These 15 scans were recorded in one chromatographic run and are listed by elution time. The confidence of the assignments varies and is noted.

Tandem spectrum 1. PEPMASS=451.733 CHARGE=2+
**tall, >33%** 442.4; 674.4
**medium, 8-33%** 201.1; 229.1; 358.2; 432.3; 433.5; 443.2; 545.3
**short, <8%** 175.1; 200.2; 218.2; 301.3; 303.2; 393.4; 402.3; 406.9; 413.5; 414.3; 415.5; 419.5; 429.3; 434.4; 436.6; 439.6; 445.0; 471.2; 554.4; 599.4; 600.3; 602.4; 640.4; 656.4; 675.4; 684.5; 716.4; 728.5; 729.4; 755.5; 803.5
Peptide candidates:
1) VEEIEQR - 0.99
Formula: C37H63N11O15 | Explained intensity: 71% | Protein's organism: Bacillus subtilis | Measured neutral mass: 901.451 Da
Annotation: 175.1 (y(1)), 201.1 (a(2)), 229.1 (b(2)), 303.2 (y(2)), 358.2 (b(3)), 432.3 (y(3)), 442.4 (precursor-18^2+), 471.2 (b(4)), 545.3 (y(4)), 600.3 (b(5)), 656.4 (y(5)-18), 674.4 (y(5)), 675.4 (y(5) 13C), 728.5 (b(6)), 803.5 (y(6))

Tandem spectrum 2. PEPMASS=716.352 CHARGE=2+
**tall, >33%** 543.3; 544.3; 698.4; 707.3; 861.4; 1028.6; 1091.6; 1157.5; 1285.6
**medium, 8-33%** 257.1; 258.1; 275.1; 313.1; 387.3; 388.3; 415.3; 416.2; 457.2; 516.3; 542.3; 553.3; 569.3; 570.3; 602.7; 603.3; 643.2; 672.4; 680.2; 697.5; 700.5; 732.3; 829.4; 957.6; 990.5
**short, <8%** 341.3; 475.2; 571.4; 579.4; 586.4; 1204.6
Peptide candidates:
1) AGVITEEEKAEQQ - 0.99
Formula: C59H98N16O25 | Explained intensity: 62% | Protein's organism: Bacillus subtilis | Measured neutral mass: 1430.689 Da
Annotation: 257.1 (y(2)-18), 275.1 (y(2)), 313.1 (a(4)), 341.3 (b(4)), 387.3 (y(3)-17), 457.2 (y(4)-18), 475.2 (y(4)), 553.3 (b(6)-18), 579.4 (b(11)^2+), 586.4 (y(5)-17), 602.7 (y(10)^2+), 603.3 (y(5)), 700.5 (b(7)), 707.3 (precursor-18^2+), 732.3 (y(6)), 829.4 (b(8)), 861.4 (y(7)), 957.6 (b(9)), 990.5 (y(8)), 1028.6 (b(10)), 1091.6 (y(9)), 1157.5 (b(11)), 1204.6 (y(10)), 1285.6 (b(12))

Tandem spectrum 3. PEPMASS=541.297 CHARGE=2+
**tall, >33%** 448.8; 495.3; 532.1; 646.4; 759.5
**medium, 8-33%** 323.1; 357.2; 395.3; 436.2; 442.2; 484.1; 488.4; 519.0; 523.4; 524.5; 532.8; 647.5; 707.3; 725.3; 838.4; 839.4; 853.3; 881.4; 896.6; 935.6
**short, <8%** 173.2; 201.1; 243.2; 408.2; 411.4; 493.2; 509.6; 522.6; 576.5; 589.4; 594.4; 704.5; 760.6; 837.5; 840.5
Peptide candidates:
1) [+57.0215]-GAHIGTMPLK - 0.85
Formula: C47H80N14O13S | Explained intensity: 66% | Protein's organism: Bacillus subtilis | Measured neutral mass: 1080.579 Da
Annotation: 243.2 (y(2)-17), 323.1 (b(3)), 357.2 (y(3)), 408.2 (a(4)), 436.2 (b(4)), 448.8 (y(8)^2+), 488.4 (y(4)), 493.2 (b(5)), 532.1 (precursor-18^2+), 576.5 (b(6)-18), 589.4 (y(5)), 594.4 (b(6)), 646.4 (y(6)), 647.5 (y(6) 13C), 707.3 (b(7)-18), 725.3 (b(7)), 759.5 (y(7)), 760.6 (y(7) 13C), 896.6 (y(8)), 935.6 (b(9))

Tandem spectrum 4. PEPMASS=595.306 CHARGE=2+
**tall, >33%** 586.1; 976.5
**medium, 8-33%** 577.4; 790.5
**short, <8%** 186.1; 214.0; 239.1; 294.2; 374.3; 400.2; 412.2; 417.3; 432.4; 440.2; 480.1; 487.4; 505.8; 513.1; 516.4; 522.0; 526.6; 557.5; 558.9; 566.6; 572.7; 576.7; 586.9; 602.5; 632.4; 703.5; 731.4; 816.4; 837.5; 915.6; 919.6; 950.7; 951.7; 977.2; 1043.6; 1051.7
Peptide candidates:
1) [+57.0215]-GVGESTDIVQK - 0.50
Measured neutral mass: 1188.597 Da
Annotation: 374.3 (y(3)), 400.2 (b(4)), 487.4 (y(4)), 586.1 (precursor-18^2+), 602.5 (y(5)), 790.5 (y(7)), 816.4 (b(8)), 915.6 (b(9)), 919.6 (y(8)), 976.5 (y(9)), 1043.6 (b(10))

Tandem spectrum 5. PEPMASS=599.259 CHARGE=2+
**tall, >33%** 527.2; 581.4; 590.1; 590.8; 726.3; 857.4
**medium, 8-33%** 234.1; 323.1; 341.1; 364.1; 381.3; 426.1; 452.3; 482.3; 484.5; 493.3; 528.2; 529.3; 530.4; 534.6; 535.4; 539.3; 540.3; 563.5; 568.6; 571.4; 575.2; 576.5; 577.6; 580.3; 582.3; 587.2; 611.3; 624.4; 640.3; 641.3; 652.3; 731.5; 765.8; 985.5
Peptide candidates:
1) [+26.0157]-EGQMDETFSK - 0.40
Measured neutral mass: 1196.503 Da
Annotation: 234.1 (y(2)), 323.1 (b(3)-18), 341.1 (b(3)), 381.3 (y(3)), 482.3 (y(4)), 493.3 (y(8)^2+), 587.2 (b(5)), 590.1 (precursor-18^2+), 611.3 (y(5)), 726.3 (y(6)), 857.4 (y(7)), 985.5 (y(8))

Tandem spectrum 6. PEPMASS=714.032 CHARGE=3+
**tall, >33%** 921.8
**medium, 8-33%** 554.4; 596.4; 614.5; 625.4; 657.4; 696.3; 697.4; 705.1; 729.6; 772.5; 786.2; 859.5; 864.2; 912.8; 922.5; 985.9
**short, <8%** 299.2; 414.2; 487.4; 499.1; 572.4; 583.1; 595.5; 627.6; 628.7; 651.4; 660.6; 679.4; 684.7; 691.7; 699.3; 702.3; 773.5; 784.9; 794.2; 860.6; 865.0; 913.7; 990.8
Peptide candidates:
1) [+57.0215]-LKDGVLTESGSHSFAPGAGPR - 0.75
2) LK[+57.0215]DGVLTESGSHSFAPGAGPR - 0.05
Protein's organism: Bacillus subtilis | Measured neutral mass: 2139.074 Da
Annotation for the leading candidate: 299.2 (b(2)), 414.2 (b(3)), 499.1 (y(10)^2+), 554.4 (y(6)), 614.5 (y(13)^2+), 625.4 (y(7)), 657.4 (y(20)^3+), 729.6 (y(15)^2+), 772.5 (y(8)), 773.5 (y(8) 13C), 784.9 (b(15)-18^2+), 786.2 (y(16)^2+), 859.5 (y(9)), 860.6 (y(9) 13C), 864.2 (y(18)^2+), 921.8 (y(19)^2+), 985.9 (y(20)^2+)

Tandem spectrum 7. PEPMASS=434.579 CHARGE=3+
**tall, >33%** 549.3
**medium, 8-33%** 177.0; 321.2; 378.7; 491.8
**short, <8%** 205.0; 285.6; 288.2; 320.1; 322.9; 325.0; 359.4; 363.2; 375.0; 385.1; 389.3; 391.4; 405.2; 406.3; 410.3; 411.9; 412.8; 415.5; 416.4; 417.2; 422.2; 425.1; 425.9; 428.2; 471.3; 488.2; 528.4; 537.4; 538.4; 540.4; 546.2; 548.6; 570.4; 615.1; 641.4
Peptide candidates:
1) GFDLLDAPIK[+57.0215]R - 0.70
Measured neutral mass: 1300.715 Da
Annotation: 177.0 (a(2)), 205.0 (b(2)), 320.1 (b(3)), 321.2 (y(5)^2+), 378.7 (y(6)^2+), 405.2 (a(4)), 491.8 (y(8)^2+), 546.2 (b(5)), 549.3 (y(9)^2+), 570.4 (y(4)), 641.4 (y(5))

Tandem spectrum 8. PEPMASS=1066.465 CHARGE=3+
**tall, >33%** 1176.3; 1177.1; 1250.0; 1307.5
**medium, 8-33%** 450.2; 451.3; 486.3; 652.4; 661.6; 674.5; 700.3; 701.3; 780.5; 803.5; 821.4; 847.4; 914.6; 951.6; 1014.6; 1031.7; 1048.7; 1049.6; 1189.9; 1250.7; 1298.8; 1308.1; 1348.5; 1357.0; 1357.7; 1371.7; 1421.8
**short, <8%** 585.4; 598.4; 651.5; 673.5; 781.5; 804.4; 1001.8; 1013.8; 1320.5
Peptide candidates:
1) [+26.0157]-LGC[+57.0215]EVDFPEGQIC[+57.0215]C[+57.0215]GQPAYNSGYVHDAK - 0.40
Measured neutral mass: 3196.373 Da
Annotation: 486.3 (b(4)), 585.4 (b(5)), 661.6 (y(12)^2+), 700.3 (b(6)), 701.3 (b(6) 13C), 847.4 (b(7)), 1176.3 (y(21)^2+), 1250.0 (y(22)^2+), 1307.5 (y(23)^2+), 1357.0 (y(24)^2+), 1371.7 (b(12))

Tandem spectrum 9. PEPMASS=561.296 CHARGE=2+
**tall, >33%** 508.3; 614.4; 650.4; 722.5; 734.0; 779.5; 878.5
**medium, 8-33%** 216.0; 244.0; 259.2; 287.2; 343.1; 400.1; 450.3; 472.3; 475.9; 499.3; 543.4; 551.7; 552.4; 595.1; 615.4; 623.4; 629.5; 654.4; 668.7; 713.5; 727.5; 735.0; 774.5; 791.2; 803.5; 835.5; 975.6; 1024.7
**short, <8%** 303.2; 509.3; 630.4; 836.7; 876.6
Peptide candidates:
1) [+57.0215]-DAVESIFGVK - 0.45
2) D[+57.0215]AVESIFGVK - 0.20
Measured neutral mass: 1120.577 Da
Annotation for the leading candidate: 216.0 (a(2)), 244.0 (b(2)), 303.2 (y(3)), 343.1 (b(3)), 450.3 (y(4)), 472.3 (b(4)), 552.4 (precursor-18^2+), 650.4 (y(6)), 654.4 (b(6)-18), 779.5 (y(7)), 876.6 (b(8)), 878.5 (y(8)), 975.6 (b(9))

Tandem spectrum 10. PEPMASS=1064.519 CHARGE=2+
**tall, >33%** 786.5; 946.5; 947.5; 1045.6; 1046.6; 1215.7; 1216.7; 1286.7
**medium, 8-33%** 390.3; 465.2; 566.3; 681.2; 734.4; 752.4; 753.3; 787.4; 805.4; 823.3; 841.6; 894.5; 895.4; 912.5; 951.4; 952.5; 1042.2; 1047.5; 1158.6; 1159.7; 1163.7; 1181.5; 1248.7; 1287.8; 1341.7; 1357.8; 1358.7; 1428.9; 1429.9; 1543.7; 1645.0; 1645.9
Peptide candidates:
1) EPGQATDAAAGIVC[+57.0215]PWLSQR isolated at M+1 - 0.99
Formula: C91H143N27O30S | Explained intensity: 91% | Protein's organism: Bacillus subtilis | Measured neutral mass: 2127.023 Da (M+1 peak)
Annotation: 390.3 (y(3)), 465.2 (b(5)-18), 566.3 (b(6)-18), 681.2 (b(7)-18), 752.4 (b(8)-18), 786.5 (y(6)), 787.4 (y(6) 13C), 823.3 (b(9)-18), 841.6 (b(9)), 894.5 (b(10)-18), 912.5 (b(10)), 946.5 (y(7)), 947.5 (y(7) 13C), 951.4 (b(11)-18 or y(18)^2+), 1045.6 (y(8)), 1046.6 (y(8) 13C), 1158.6 (y(9)), 1159.7 (y(9) 13C), 1163.7 (b(13)-18), 1181.5 (b(13)), 1215.7 (y(10)), 1216.7 (y(10) 13C), 1286.7 (y(11)), 1287.8 (y(11) 13C), 1341.7 (b(14)), 1357.8 (y(12)), 1358.7 (y(12) 13C), 1428.9 (y(13)), 1429.9 (y(13) 13C), 1543.7 (y(14)), 1645.0 (y(15)), 1645.9 (y(15) 13C)

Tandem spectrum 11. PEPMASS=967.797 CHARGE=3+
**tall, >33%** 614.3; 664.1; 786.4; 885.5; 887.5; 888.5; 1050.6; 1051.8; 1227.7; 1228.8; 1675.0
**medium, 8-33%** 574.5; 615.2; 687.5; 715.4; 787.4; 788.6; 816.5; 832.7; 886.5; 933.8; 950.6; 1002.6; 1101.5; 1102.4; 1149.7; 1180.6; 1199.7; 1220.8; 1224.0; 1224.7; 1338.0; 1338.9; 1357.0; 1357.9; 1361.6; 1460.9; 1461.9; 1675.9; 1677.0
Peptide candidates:
1) [+57.0215]-GLDISGVTHVYNFDVPQDPESYVHR - 0.50
2) GLD[+57.0215]ISGVTHVYNFDVPQDPESYVHR - 0.05
Measured neutral mass: 2900.369 Da
Annotation for the leading candidate: 574.5 (y(4)), 614.3 (y(10)^2+), 664.1 (y(11)^2+), 788.6 (b(14)^2+), 816.5 (y(21)^3+), 887.5 (y(7)), 888.5 (y(7) 13C), 933.8 (y(15)^2+), 950.6 (b(17)^2+), 1002.6 (y(8)), 1102.4 (y(18)^2+), 1199.7 (b(11)), 1224.0 (y(21)^2+), 1227.7 (y(10)), 1228.8 (y(10) 13C), 1338.0 (y(23)^2+), 1460.9 (b(13)), 1675.0 (b(15)), 1675.9 (b(15) 13C)

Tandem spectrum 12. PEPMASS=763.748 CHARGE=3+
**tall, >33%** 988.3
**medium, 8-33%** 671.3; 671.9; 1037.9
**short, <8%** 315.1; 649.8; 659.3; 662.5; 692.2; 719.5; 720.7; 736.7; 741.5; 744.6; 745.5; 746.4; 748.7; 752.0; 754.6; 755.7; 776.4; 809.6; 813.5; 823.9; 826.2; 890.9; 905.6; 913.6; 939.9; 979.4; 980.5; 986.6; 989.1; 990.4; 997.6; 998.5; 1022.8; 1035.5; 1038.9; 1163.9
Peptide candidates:
1) TNVPNIYAIGDIIEGPPLAH[+57.0215]K - 0.25
2) TNVPNIYAIGDIIE[+57.0215]GPPLAHK - 0.05
Measured neutral mass: 2288.222 Da
Annotation for the leading candidate: 315.1 (b(3)), 659.3 (y(18)^3+), 692.2 (y(19)^3+), 719.5 (y(6)), 744.6 (y(14)^2+), 776.4 (y(7)), 826.2 (y(15)^2+), 988.3 (y(18)^2+), 1037.9 (y(19)^2+)

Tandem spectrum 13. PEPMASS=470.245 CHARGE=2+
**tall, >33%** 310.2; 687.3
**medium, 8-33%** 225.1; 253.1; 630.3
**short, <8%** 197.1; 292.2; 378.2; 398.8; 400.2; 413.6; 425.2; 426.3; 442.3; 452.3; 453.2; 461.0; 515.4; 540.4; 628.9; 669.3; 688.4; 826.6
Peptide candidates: unidentified
Measured neutral mass: 938.475 Da

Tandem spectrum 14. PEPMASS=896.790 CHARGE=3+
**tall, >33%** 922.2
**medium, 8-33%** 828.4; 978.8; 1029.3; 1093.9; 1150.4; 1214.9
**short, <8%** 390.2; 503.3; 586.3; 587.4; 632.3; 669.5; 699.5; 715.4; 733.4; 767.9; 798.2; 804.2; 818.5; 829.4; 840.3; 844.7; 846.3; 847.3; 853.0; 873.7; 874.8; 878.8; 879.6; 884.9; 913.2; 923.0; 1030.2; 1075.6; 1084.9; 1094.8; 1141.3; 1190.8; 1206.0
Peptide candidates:
1) LFELETIPGSLIEC[+57.0215]IAEGDKFVAH - 0.90
Formula: C122H190N28O38S | Explained intensity: 79% | Protein's organism: Bacillus subtilis | Measured neutral mass: 2687.348 Da
Annotation: 390.2 (b(3)), 503.3 (b(4)), 632.3 (b(5)), 715.4 (b(6)-18), 733.4 (b(6)), 818.5 (a(7)), 828.4 (b(7)-18), 829.4 (b(7)-18 13C), 846.3 (b(7)), 847.3 (b(7) 13C), 873.7 (y(16)^2+), 922.2 (y(17)^2+), 978.8 (y(18)^2+), 1029.3 (y(19)^2+), 1093.9 (y(20)^2+), 1150.4 (y(21)^2+), 1214.9 (y(22)^2+)

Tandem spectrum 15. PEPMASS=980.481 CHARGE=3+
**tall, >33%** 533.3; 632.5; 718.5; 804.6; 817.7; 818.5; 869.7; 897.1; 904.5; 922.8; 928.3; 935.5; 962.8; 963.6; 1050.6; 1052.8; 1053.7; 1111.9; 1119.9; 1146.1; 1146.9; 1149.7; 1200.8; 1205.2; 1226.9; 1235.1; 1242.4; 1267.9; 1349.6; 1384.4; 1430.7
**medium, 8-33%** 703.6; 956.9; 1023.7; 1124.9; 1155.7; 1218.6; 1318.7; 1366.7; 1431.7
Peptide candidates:
1) LQDQFN[+0.9840]DDDLILAEYGATVVGMEILR - 0.45
2) LQDQ[+0.9840]FNDDDLILAEYGATVVGMEILR - 0.15
3) LQ[+0.9840]DQFNDDDLILAEYGATVVGMEILR - 0.10
Measured neutral mass: 2938.421 Da
Annotation for the leading candidate: 632.5 (b(5)), 718.5 (y(6)), 817.7 (y(7)), 1111.9 (b(20)^2+), 1318.7 (b(11))

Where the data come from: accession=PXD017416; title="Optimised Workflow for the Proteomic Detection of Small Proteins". Sample species: Bacillus subtilis subsp. subtilis str. 168. Sample conditions: strain: 168 trp+; material: cells; extract: trypsin digest; method: LTQ Orbitrap Elite, CID. Protease: trypsin. Spectra were acquired by CID fragmentation. The fragment scans are low resolution (about ±0.5 m/z).